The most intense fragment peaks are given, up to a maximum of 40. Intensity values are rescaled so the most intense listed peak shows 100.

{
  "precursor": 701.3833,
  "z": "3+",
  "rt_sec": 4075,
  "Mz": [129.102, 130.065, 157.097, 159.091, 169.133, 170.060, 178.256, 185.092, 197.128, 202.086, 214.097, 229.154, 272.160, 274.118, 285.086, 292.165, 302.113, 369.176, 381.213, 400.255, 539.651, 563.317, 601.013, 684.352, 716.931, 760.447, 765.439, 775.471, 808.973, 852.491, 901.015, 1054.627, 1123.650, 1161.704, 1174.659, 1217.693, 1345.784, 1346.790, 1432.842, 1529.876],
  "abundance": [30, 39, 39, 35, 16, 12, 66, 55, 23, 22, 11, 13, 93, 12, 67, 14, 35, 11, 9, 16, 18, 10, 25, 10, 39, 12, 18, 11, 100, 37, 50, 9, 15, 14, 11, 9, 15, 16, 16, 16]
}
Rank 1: WDPSPSPVLGYKIVYKPVG (prob. 0.99)
Modified residues: none | Theoretical neutral mass: 2101.1248 Da | Precursor mass error: +1.5 ppm | Intensity explained: 63% | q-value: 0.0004 | Order not fixed by the main ion series: W1-D2, P7-L9, G10-K12, I13-V14, P17-G19
What each peak is: {"272.160": "y_3", "400.255": "y_4", "563.317": "y_5", "775.471": "y_7", "1123.650": "y_10", "1432.842": "y_13", "716.931": "y_13^2", "760.447": "y_14^2", "808.973": "y_15^2", "852.491": "y_16^2", "901.015": "y_17^2", "601.013": "y_17^3", "302.113": "b_2", "157.097": "y_2-H2O", "274.118": "a_2", "169.133": "int PV-CO", "185.092": "int PS", "197.128": "int PV", "292.165": "int YK", "369.176": "int PSPS", "381.213": "int PSPV", "159.091": "imm(W)"}

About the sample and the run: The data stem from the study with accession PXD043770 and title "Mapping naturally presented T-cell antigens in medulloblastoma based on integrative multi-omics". The sample material stems from Homo sapiens. Experimental condition: material: brain tumor tissue; clinical group: medulloblastoma; extract: HLA class II immunoprecipitation (Tü39 and L243). Digestion: none; peptides measured without protease treatment. Instrument: Orbitrap Fusion Lumos, HCD.